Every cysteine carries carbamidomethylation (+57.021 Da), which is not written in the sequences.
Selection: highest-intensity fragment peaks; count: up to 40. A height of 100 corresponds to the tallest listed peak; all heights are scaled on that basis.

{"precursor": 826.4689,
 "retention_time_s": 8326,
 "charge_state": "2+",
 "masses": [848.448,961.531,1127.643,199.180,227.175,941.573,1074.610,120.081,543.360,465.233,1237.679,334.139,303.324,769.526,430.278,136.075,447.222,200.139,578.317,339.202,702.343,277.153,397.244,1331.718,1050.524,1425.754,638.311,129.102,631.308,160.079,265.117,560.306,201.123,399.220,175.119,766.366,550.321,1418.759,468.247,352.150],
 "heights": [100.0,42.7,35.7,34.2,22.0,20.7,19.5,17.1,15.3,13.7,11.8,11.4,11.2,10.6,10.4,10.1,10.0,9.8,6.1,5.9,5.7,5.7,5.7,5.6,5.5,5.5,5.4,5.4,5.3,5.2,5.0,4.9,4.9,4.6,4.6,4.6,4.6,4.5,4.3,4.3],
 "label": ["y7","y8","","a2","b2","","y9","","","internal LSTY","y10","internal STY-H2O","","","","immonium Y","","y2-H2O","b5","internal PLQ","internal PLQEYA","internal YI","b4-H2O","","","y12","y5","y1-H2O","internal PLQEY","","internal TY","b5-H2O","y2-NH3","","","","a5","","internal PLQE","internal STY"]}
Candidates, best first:
* LLSTYIIPLQEYAK	good, 90%
Modifications: none; Calculated monoisotopic mass: 1650.9233 Da; Mass error: -0.0 ppm; Bond coverage: 6 of 13; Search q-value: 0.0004; Measured neutral mass: 1650.923 Da

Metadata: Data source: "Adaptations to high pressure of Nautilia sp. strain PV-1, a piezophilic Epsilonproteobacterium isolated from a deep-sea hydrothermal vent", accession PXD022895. The biological material was derived from Nautilia sp. PV-1. Recorded for this sample: strain: PV-1; material: cells; genome: NZ_CP026530. Protease for the digest: trypsin. Instrument = Q Exactive HF.